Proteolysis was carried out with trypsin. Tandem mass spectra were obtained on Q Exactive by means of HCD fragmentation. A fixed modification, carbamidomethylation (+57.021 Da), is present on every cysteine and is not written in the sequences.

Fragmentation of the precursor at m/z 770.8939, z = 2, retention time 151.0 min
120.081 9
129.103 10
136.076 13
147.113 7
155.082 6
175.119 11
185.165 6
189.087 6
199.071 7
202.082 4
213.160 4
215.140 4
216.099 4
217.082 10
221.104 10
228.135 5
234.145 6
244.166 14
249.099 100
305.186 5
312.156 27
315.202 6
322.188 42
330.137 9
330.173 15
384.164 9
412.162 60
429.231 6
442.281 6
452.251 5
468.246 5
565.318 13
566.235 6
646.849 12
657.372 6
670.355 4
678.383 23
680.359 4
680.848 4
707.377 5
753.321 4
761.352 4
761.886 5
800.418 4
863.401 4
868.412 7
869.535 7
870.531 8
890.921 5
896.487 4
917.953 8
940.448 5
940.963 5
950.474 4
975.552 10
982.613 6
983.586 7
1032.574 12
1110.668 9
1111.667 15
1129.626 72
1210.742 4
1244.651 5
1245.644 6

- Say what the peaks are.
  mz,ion
147.11,y(1) +K
234.15,y(2) +S
468.25,y(4) +YA
678.38,y(6) +PI
975.55,y(9) +PSL
1032.57,y(10) +G
1129.63,y(11) +P
565.32,y(11)(2+)
646.85,y(12)(2+) +Y
249.10,b(2) +[Gln->pyro-Glu]-QH
412.16,b(3) +Y
566.24,b(5) +PG
863.40,b(8) +PSL
129.10,y(1)-H2O
221.10,a(2)
384.16,a(3)
761.89,parent-H2O(2+)
155.08,internal PG
452.25,internal PGPSL
136.08,imm. Y

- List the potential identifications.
  1. [Gln->pyro-Glu]-QHYPGPSLPIYASK - 0.99
Probable second peptide in the scan: SNQVQLVINTPIGR (2+), giving y(1) 175.12, b(2) 202.08, y(4) 442.28, y(6) 657.37, b(6) 670.36, y(9) 982.61, y(10) 1110.67